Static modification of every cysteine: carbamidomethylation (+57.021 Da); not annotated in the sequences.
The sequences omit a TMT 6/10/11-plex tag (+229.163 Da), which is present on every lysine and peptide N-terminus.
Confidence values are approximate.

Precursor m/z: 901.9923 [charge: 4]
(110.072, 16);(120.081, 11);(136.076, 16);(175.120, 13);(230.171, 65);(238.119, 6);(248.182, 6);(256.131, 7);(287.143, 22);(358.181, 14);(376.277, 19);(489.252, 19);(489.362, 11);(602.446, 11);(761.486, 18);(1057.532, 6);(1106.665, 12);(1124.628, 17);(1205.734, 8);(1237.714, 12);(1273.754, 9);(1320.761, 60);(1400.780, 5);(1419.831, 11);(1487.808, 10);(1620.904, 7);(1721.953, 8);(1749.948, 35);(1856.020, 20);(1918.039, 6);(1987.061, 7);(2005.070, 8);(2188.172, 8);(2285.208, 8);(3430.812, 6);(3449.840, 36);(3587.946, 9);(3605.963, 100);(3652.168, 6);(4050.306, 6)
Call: SGDIFKVDVGGSEPASLSYLSFEGATKR [99%]
Modified residues: only the fixed ones; Elemental formula: C153[13C]12H261N36[15N]3O50; Error: +0.2 ppm; Cleavages seen: 15 of 27; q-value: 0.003; Source protein: Exosome complex component RRP40 (EXOSC3, Q9NQT5); Taxon: Homo sapiens; Neutral mass: 3603.940 Da
Matched peaks:
230.171,tag ion
1320.761,b(8)
1749.948,b(13)
1856.020,y(15)
489.252,b(3)
761.486,y(5)
1124.628,y(8)
136.076,imm Y
175.120,y(1)
1237.714,y(9)
1106.665,b(6)
120.081,imm F
1419.831,b(9)
1487.808,y(11)
2285.208,y(20)
2188.172,b(18)-NH3
2005.070,b(16)
1205.734,b(7)
1721.953,a(13)
1987.061,b(16)-H2O
1620.904,b(12)
256.131,internal-PAS
1918.039,b(15)
238.119,internal-PAS-H2O
1400.780,y(10)

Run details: Species of origin: Homo sapiens. Conditions of this sample: strain: iPSC line with NKX2-1 GFP and SFTPC tdTomato reporters; material: iPSC-derived alveolar epithelial type 2 cells; genotype: doxycycline-inducible KRAS G12D in AAVS1; extract: whole proteome; tmt mix: doxycycline vs vehicle. Enzyme used for proteolysis: trypsin. Instrument = Q Exactive HF-X. Fragment m/z values are singly charged equivalents where a charge could be assigned, and as recorded otherwise.